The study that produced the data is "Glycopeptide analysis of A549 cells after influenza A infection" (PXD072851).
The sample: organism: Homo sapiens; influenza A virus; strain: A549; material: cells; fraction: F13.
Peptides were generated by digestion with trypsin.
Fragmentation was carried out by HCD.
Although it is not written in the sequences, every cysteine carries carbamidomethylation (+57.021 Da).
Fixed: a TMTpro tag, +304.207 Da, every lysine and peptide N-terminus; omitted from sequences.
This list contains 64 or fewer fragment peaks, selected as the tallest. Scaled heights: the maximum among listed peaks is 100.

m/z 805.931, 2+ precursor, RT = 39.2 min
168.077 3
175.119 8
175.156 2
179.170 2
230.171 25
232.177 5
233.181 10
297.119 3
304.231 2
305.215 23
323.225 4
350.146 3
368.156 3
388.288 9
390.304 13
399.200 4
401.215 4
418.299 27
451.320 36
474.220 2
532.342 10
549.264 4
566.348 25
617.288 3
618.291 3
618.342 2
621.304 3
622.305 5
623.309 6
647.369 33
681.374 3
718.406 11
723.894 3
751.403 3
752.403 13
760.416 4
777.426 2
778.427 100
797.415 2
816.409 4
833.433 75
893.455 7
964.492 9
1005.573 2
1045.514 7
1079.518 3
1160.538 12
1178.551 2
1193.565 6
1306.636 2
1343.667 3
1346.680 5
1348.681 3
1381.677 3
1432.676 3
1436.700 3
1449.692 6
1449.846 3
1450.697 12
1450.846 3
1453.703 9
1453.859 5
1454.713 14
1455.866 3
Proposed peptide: LNDADPDDK (confidence 0.99)
Monoisotopic mass: 1609.8445 Da
Bond coverage: 8 of 8
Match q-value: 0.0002
Protein: Serine/threonine-protein kinase PRP4 homolog (PRP4K, Q13523)
Organism: Homo sapiens
Stretches of unproven order: none
Annotation:
* 778.43 = y_4
* 833.43 = b_5
* 451.32 = y_1
* 647.37 = b_3
* 418.30 = b_1
* 566.35 = y_2
* 305.22 = tag ion
* 390.30 = a_1
* 1160.54 = b_8
* 718.41 = b_4
* 532.34 = b_2
* 964.49 = y_6
* 893.46 = y_5
* 1045.51 = b_7
* 1193.57 = y_8
* 816.41 = b_5-NH3
* 760.42 = y_4-H2O
* 681.37 = y_3
* 1079.52 = y_7
* 797.42 = precursor-NH3²⁺